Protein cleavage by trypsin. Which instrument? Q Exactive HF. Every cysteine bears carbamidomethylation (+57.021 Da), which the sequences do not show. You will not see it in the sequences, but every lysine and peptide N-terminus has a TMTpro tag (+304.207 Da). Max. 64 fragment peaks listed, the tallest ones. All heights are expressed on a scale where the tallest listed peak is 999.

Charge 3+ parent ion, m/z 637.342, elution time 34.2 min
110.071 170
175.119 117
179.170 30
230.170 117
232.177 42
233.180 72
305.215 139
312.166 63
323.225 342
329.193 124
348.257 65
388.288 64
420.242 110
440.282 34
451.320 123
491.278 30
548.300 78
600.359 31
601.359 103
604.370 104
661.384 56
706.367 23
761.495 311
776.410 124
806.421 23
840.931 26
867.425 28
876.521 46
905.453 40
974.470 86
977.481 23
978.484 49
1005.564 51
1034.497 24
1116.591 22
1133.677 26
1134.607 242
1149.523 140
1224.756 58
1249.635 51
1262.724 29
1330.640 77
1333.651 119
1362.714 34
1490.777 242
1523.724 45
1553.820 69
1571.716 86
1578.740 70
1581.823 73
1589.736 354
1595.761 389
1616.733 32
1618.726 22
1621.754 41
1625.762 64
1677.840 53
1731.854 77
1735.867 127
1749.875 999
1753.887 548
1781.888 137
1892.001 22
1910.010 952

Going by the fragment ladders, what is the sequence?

In neutral form, the 3+ precursor at m/z 637.342 has a mass of 1909.004 Da.

y ions in order from the C-terminus, measured from water plus a proton (19.018):
y1 175.119: +156.101 = R
y3 329.193: +154.074 = a gap that may be G + P (this step gives no order)
y4 761.495: +432.302 = K(+304.21)
y5 876.521: +115.026 = possibly D
y6 1005.564: +129.043 = E
y7 1134.607: +129.043 = E
y8 1249.635: +115.028 = D
y9 1362.714: +113.079 = L/I
y(n) 1490.777: +128.063 = a gap that may be Q, or A + G (this step gives no order)
Intact peptide (MH+) less the final y ion: 419.23 = D with the terminal +304.21

b ions in order from the N-terminus, measured from a proton (1.007):
b1 420.242: +419.235 = D with the terminal +304.21
b(n) 548.300: +128.058 = a gap that may be Q, or A + G (this step gives no order)
b(n) 661.384: +113.084 = L/I
b(n) 776.410: +115.026 = D
b(n) 905.453: +129.043 = E
b(n) 1034.497: +129.044 = E
b(n) 1149.523: +115.026 = possibly D
b(n) 1581.823: +432.300 = K(+304.21)
From the final b ion to the full peptide (MH+, water subtracted): 310.18 = a stretch of undetermined residues

These singly charged ions give only part of the sequence: D<128.058>LDEE<115.026>K<154.074>R. Mass does not tell L from I, so L stands for either.

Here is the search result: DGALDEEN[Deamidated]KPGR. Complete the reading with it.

The gap of 128.058 is GA, calculated 128.059.
The gap of 115.026 is N[Deamidated], calculated 115.027.
The gap of 154.074 is PG, calculated 154.074.
Its calculated mass is 1909.004 Da, and the precursor gives 1909.004.

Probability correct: 99%
What each peak is: y1+ at 175.119, cleaved tag at 305.215, y3-NH3+ at 312.166, y3+ at 329.193, b1+ at 420.242, b3+ at 548.300, b4+ at 661.384, y4+ at 761.495, b5+ at 776.410, int. EEN[Deamidated]K at 806.421, y5+ at 876.521, b6+ at 905.453, y6+ at 1005.564, b7+ at 1034.497, y7-H2O+ at 1116.591, y7+ at 1134.607, b8+ at 1149.523, y8+ at 1249.635, y9+ at 1362.714, y11+ at 1490.777, b9+ at 1581.823, prec+ at 1910.010